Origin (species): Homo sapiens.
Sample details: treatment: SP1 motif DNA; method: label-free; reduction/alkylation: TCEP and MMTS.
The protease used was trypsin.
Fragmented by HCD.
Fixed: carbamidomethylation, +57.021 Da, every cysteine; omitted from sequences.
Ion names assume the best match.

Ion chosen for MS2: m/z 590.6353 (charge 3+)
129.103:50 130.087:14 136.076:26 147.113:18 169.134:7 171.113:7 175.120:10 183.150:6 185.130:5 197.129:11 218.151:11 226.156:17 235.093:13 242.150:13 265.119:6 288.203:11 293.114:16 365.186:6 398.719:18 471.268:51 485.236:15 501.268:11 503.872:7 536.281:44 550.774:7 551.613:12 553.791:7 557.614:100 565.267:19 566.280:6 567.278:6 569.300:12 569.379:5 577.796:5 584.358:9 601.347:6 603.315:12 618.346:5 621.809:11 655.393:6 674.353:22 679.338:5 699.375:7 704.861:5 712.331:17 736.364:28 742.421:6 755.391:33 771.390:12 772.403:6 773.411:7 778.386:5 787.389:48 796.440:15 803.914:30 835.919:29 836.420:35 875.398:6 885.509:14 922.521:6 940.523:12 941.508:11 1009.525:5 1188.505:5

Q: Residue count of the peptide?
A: Residues: 15.

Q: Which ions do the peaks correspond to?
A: y1-18 (129.103); y1-17 (130.087); imm(Y) (136.076); y1 (147.113); a2 (169.134); b2 (197.129); y2 (218.151); y3 (365.186); y5-64 (501.268); y14^3+ (557.614); y5 (565.267); precursor-64^3+ (569.300); b10^2+ (603.315); y6 (712.331); y13-64^2+ (755.391); y13-18^2+ (778.386); y13^2+ (787.389); y14-64^2+ (803.914); y14^2+ (835.919); y14^2+ 13C (836.420); y7 (875.398)

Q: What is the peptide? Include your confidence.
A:
1) VPTKRPTDYFAEM(ox)AK (prob. 0.99)